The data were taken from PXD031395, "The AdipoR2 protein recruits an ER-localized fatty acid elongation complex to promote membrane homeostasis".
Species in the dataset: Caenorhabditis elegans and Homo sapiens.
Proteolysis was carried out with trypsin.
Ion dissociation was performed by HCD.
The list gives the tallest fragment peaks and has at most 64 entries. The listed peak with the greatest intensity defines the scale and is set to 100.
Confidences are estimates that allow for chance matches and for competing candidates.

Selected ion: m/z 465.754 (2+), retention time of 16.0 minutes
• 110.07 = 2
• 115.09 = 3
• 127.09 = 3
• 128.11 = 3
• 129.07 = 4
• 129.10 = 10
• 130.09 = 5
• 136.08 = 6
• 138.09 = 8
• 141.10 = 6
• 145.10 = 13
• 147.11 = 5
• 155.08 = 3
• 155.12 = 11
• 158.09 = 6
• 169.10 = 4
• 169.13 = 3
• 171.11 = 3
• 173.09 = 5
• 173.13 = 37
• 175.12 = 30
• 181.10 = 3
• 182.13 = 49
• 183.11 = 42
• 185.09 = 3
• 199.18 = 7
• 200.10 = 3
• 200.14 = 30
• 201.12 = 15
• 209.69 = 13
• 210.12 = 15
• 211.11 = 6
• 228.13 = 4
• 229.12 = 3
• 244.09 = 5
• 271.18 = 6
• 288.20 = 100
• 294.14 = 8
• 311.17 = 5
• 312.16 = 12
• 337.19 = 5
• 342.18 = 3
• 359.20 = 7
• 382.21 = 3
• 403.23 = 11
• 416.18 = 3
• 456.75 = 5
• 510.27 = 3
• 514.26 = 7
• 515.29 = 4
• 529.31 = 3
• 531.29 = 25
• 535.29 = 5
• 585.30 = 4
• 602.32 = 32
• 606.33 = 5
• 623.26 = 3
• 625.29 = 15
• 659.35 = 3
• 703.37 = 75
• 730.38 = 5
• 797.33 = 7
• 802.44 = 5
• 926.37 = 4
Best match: QVTAQDIR 0.99
Mods: none | Calculated mass: 929.4930 Da | Share of listed intensity explained: 71% | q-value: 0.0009 | Source protein: Enhancer of filamentation 1 (NEDD9, Q14511) | Residues: 766-773
Ions assigned: 145.10 -> int(TA-CO), 155.08 -> int(TA-H2O), 158.09 -> y1-NH3, 173.09 -> int(TA), 173.13 -> int(VT-CO), 175.12 -> y1, 183.11 -> int(VT-H2O), 200.10 -> int(AQ), 200.14 -> a2, 201.12 -> int(VT), 210.12 -> b2-H2O, 211.11 -> b2-NH3, 228.13 -> b2, 229.12 -> int(DI), 244.09 -> int(QD), 271.18 -> y2-NH3, 288.20 -> y2, 311.17 -> b3-H2O, 312.16 -> b3-NH3, 382.21 -> b4-H2O, 403.23 -> y3, 416.18 -> int(TAQD), 456.75 -> parent-H2O^2+, 510.27 -> b5-H2O, 514.26 -> y4-NH3, 531.29 -> y4, 585.30 -> y5-NH3, 602.32 -> y5, 625.29 -> b6-H2O, 703.37 -> y6, 802.44 -> y7